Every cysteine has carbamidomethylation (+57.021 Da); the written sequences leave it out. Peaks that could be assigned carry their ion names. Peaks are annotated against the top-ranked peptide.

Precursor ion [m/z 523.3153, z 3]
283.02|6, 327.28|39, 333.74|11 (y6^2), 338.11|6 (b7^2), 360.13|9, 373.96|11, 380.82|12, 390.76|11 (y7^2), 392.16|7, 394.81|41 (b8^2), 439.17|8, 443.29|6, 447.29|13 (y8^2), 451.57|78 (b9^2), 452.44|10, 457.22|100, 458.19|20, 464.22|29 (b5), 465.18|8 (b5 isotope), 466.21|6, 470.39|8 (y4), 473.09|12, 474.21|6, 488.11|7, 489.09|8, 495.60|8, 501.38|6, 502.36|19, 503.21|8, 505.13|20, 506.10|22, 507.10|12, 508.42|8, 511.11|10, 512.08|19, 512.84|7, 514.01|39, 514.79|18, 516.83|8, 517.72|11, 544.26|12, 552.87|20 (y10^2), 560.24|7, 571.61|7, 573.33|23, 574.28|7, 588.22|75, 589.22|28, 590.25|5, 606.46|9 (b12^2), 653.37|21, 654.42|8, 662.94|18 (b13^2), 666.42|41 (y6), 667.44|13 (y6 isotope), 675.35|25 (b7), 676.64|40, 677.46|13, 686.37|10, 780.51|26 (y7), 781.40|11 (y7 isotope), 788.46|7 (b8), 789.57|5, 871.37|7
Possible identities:
1. HGGVIPNINPVLLPK, weak, 50%
2. HGGVLPNINPVLLPK, weak, 50%
Observed mass: 1566.924 Da

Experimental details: The protease used was trypsin. Fragmentation was carried out by CID. Expect fragment mass errors of up to 0.5 m/z.